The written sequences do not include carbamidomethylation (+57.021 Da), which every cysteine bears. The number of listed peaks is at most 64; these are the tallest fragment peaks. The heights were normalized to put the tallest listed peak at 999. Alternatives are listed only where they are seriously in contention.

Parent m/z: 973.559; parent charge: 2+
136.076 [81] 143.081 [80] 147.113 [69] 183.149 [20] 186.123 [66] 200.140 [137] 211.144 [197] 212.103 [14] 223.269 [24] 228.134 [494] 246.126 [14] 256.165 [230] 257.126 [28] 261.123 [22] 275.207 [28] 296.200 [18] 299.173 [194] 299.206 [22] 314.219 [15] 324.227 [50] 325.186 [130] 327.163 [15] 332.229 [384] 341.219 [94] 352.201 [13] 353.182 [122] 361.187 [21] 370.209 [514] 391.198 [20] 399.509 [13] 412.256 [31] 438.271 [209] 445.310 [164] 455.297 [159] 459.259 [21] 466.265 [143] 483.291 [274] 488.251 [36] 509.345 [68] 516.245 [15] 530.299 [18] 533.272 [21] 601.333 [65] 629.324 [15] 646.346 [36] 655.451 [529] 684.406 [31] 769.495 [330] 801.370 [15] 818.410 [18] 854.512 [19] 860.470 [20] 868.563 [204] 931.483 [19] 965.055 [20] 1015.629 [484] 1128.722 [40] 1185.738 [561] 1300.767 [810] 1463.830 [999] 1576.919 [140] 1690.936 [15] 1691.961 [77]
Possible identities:
#1 AALNLYDGLFVNPLIGKK, probability 99%
Calculated monoisotopic mass: 1945.1037 Da
Cleavages seen: 15 of 17
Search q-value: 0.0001
From protein: Sulfate adenylyltransferase (sat, A0A060HJQ1)
Neutral mass: 1945.103 Da
Stretches of unproven order: P13-L14
Peak identities:
* 147.113 = y1
* 275.207 = y2
* 332.229 = y3
* 445.310 = y4
* 655.451 = y6
* 769.495 = y7
* 868.563 = y8
* 1015.629 = y9
* 1128.722 = y10
* 1185.738 = y11
* 1300.767 = y12
* 1463.830 = y13
* 1576.919 = y14
* 1690.936 = y15
* 143.081 = b2
* 256.165 = b3
* 370.209 = b4
* 483.291 = b5
* 818.410 = b8
* 931.483 = b9
* 314.219 = y3-H2O
* 352.201 = b4-H2O
* 353.182 = b4-NH3
* 466.265 = b5-NH3
* 629.324 = b6-NH3
* 801.370 = b8-NH3
* 455.297 = a5
* 965.055 = prec-NH3^2+
* 183.149 = internal PL-CO
* 186.123 = internal GK
* 200.140 = internal LN-CO
* 211.144 = internal PL
* 212.103 = internal NP
* 228.134 = internal LN
* 299.173 = internal ALN
* 299.206 = internal IGK
* 324.227 = internal PLI
* 325.186 = internal NPL
* 341.219 = internal LNL
* 361.187 = internal FVN
* 391.198 = internal NLY
* 412.256 = internal ALNL
* 438.271 = internal NPLI
* 509.345 = internal PLIGK
* 136.076 = Imm-Y

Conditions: The specimen is from Nitrososphaera viennensis EN76. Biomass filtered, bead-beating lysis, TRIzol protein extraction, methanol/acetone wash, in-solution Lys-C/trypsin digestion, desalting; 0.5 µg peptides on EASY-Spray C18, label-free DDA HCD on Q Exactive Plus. Recorded for this sample: strain: EN76; material: cells; treatment: copper limitation (TETA chelator); time: 13 days; extract: TRIzol protein extract. enzyme=trypsin. Mass spectrometer: Q Exactive Plus. Multiply charged fragments may be listed at their singly charged m/z, since the data were charge-deconvoluted.